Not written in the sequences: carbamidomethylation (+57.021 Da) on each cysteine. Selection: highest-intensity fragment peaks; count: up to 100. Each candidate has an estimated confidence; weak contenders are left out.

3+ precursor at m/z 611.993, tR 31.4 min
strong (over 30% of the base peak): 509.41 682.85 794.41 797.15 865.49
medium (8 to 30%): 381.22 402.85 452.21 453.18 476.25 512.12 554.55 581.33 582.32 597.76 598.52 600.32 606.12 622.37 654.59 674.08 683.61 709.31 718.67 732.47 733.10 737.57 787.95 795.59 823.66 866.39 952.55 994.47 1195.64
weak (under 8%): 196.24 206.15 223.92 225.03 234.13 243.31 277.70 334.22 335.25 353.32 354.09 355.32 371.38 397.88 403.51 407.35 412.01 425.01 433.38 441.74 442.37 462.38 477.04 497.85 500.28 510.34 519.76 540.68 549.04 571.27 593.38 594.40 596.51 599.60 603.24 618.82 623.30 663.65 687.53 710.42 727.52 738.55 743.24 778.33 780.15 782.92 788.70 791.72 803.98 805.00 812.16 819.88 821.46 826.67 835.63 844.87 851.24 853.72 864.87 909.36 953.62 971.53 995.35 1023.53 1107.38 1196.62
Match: QIEVEKLEAGDIGAFSK 99%
Matched intensity: 60%
Bond coverage: 12 of 16
Neutral mass: 1832.957 Da
Order not fixed by the main ion series: Q1-I2, E5-K6, G10-D11, S16-K17
Peak identities: 234.13 = y(2); 381.22 = y(3); 452.21 = y(4); 509.41 = y(5); 622.37 = y(6); 794.41 = y(8); 397.88 = y(8) 2+; 865.49 = y(9); 433.38 = y(9) 2+; 994.47 = y(10); 497.85 = y(10) 2+; 554.55 = y(11) 2+; 682.85 = y(13) 2+; 732.47 = y(14) 2+; 797.15 = y(15) 2+; 674.08 = y(13)-H2O 2+; 787.95 = y(15)-H2O 2+; 581.33 = b(5)-H2O; 709.31 = b(6)-H2O; 952.55 = b(8)-NH3; 476.25 = b(8)-H2O 2+; 1195.64 = b(11)-NH3; 597.76 = b(11)-H2O 2+; 654.59 = b(12)-H2O 2+; 606.12 = parent-H2O 3+; 510.34 = y(5) isotope; 623.30 = y(6) isotope; 795.59 = y(8) isotope; 866.39 = y(9) isotope; 953.62 = b(8)-NH3 isotope; 995.35 = y(10) isotope; 1196.62 = b(11)-NH3 isotope

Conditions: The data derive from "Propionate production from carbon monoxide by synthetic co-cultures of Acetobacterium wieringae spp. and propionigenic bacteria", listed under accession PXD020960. The study's record names Acetobacterium wieringae and Anaerotignum neopropionicum DSM 3847. Sample conditions: strain: Acetobacterium wieringae strain JM + Anaerotignum neopropionicum DSM 3847; material: cell pellet; treatment: carbon monoxide with 20 mM acetate; medium: basal medium with 1 mM formate, 0.1 g/L yeast extract, 20 mM acetate, CO/N2/CO2 (50:30:20) headspace; time: day 4; extract: SDS lysate, in-gel trypsin digest; fraction: gel slice 2. enzyme=trypsin. Instrument and fragmentation method: LTQ Orbitrap, CID. Fragment masses are of low resolution, good to about 0.5 m/z.